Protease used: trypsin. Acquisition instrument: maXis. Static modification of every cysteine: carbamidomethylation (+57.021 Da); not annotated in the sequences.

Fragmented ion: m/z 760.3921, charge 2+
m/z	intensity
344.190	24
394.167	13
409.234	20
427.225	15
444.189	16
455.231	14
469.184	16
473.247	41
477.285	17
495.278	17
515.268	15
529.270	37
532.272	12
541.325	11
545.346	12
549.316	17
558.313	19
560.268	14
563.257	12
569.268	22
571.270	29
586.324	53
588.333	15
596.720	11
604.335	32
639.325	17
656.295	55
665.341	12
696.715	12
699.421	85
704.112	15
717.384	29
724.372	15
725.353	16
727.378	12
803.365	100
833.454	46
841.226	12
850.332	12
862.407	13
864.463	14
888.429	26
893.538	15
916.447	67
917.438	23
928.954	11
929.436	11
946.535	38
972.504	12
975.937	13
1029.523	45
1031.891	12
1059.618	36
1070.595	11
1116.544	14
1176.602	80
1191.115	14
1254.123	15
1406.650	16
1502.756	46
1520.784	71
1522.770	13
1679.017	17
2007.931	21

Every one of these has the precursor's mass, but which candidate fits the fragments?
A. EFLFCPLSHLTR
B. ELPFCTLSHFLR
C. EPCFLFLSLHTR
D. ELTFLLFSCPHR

D: ELTFLLFSCPHR.

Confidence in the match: 0.99
Peak identities: 409.234 (y3+) | 473.247 (b4-H2O+) | 515.268 (y8++) | 569.268 (y4+) | 586.324 (b5-H2O+) | 604.335 (b5+) | 639.325 (y10++) | 656.295 (y5+) | 699.421 (b6-H2O+) | 803.365 (y6+) | 916.447 (y7+) | 1029.523 (y8+) | 1176.602 (y9+)